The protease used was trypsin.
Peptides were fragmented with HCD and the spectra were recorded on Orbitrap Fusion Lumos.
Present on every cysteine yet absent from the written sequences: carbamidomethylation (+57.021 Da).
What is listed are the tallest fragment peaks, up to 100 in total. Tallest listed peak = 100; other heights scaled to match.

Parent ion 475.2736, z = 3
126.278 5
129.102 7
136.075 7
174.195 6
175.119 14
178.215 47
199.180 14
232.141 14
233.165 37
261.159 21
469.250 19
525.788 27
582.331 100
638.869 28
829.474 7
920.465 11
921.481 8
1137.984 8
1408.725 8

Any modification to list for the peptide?
No.

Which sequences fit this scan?
FLLLSINRYER
Assignment confidence: 99%

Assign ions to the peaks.
175.12  y1
469.25  y7++
525.79  y8++
582.33  y9++
638.87  y10++
261.16  b2
920.47  y7-NH3
233.17  a2
136.08  Imm-Y

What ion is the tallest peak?
The peak at m/z 582.331 is y9++: the last 9 residues (LLSINRYER), charge 2+.